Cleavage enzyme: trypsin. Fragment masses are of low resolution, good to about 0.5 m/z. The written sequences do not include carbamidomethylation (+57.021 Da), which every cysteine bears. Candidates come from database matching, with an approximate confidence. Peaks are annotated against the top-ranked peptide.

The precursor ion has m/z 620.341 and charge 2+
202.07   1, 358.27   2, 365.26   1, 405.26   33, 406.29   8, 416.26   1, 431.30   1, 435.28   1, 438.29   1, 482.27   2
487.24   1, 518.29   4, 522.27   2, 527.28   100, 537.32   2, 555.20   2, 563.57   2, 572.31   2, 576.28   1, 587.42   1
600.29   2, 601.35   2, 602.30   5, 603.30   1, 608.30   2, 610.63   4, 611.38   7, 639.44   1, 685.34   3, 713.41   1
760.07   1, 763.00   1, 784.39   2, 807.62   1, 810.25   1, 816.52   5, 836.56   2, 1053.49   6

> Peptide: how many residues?
It contains 11 residues.

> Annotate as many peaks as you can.
| m/z | ion |
|---|---|
| 435.28 | y3 +FLR |
| 522.27 | y4 +S |
| 685.34 | y5 +Y |
| 784.39 | y6 +V |
| 1053.49 | y9 +PTA |
| 527.28 | y9++ |
| 555.20 | b6 |
| 518.29 | y9-H2O++ |
| 611.38 | precursor-H2O++ |

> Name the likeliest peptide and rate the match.
SVPTAVYSFLR
Confidence: 0.99

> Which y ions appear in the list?
y3, y4, y5, y6 and y9.

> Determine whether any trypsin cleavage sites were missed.
None present.

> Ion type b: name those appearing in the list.
b6.